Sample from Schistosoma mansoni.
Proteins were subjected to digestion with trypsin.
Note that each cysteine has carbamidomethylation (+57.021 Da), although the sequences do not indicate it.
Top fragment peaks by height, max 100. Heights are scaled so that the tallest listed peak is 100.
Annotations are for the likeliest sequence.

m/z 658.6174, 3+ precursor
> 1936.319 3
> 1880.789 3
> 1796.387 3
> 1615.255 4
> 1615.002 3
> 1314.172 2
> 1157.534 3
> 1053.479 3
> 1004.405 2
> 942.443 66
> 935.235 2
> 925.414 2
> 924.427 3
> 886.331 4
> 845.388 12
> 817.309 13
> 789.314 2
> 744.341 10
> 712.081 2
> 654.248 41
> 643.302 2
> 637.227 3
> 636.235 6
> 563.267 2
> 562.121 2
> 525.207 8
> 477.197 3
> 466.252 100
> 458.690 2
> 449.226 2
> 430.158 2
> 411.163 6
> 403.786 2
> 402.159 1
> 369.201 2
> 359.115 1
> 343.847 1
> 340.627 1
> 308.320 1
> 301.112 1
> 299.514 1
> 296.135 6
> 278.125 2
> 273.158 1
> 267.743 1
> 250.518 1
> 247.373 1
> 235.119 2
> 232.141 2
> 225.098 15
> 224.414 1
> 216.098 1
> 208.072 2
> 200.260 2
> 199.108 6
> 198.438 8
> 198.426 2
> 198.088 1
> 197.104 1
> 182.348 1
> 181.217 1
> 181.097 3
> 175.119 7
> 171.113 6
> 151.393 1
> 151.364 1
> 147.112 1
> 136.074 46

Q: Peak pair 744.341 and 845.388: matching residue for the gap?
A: The peaks are 101.047 apart, matching threonine (T) with residue mass 101.048.

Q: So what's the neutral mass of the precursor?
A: The neutral mass is 1972.830 Da, from (m/z − 1.00728) × 3.

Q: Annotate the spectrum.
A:
- 136.07: imm(Y)
- 171.11: PT-CO internal
- 175.12: y1
- 181.10: PT-H2O internal
- 197.10: a2
- 198.09: SQ-H2O internal
- 199.11: PT internal
- 216.10: SQ internal
- 225.10: b2
- 232.14: y2
- 235.12: PH internal
- 278.13: b3-H2O
- 296.14: b3
- 301.11: ADN internal
- 369.20: y3
- 411.16: b4
- 430.16: ADNE internal
- 449.23: y4-NH3
- 466.25: y4
- 477.20: PTYD internal
- 525.21: b5
- 563.27: y5-H2O
- 636.24: b6-H2O
- 637.23: b6-NH3
- 654.25: b6
- 744.34: y6
- 789.31: a7
- 817.31: b7
- 845.39: y7
- 886.33: b8-H2O
- 924.43: y8-H2O
- 925.41: y8-NH3
- 942.44: y8
- 1053.48: y9-NH3
- 1157.53: y10

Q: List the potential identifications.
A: {"SHADNEYSQPTYDPHGR": "99%"}

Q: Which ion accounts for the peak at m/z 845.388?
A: m/z 845.388: y7, the last 7 residues (TYDPHGR), charge 1+.

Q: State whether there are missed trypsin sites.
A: The peptide contains none.

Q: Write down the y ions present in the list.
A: y1, y2, y3, y4, y6, y7, y8 and y10.

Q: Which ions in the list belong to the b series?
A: b2, b3, b4, b5, b6 and b7.